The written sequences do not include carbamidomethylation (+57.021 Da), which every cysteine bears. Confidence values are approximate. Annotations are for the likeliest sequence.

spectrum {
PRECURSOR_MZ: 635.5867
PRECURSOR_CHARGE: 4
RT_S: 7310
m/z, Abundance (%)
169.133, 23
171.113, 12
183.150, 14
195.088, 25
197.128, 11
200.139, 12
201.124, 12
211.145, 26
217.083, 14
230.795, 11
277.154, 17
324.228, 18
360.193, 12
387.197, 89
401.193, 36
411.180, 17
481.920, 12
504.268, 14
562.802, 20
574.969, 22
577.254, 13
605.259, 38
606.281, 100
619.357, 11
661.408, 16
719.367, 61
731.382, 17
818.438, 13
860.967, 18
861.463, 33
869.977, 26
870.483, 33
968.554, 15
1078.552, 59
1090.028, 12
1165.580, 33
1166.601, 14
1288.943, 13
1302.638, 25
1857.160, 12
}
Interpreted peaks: PV-CO internal = 169.133; LG internal = 171.113; PL-CO internal = 183.150; b(2) = 195.088; PV internal = 197.128; PL internal = 211.145; SE internal = 217.083; PLL internal = 324.228; y(7)^2+ = 360.193; b(7)^2+ = 401.193; HSW internal = 411.180; b(10)^2+ = 562.802; b(5) = 605.259; y(6) = 606.281; y(7) = 719.367; b(13)^2+ = 731.382; y(8) = 818.438; y(16)-H2O^2+ = 860.967; y(16)-H2O^2+ isotope = 861.463; y(16)^2+ = 869.977; y(16)^2+ isotope = 870.483; y(10) = 1078.552; y(11) = 1165.580; y(12) = 1302.638
Proposed sequence: GHSWHPVPLLIHSPYVLGGTSER (prob. 0.90)
Modified residues: none
Theoretical neutral mass: 2538.3132 Da
Backbone bonds with an ion: 10 of 22
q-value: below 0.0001
Protein match: Probable 2,3-bisphosphoglycerate-independent phosphoglycerate mutase (apgM, O66820)
Residues: 350-372
Species: Aquifex aeolicus
Neutral mass: 2538.318 Da
Order taken from the database: G1-H2, S3-H5, P6-V7, P8-L10, P14-Y15, G18-R23

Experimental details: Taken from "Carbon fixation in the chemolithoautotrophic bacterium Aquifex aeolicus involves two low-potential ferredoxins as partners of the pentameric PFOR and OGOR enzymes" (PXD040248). The sample was sourced from Aquifex aeolicus. Experimental condition: strain: VF5; material: cells; medium: SME mineral medium with H2/CO2 and thiosulfate; time: late exponential phase; extract: soluble fraction. Protein digestion was performed with trypsin. Spectra were recorded on Q Exactive using HCD fragmentation.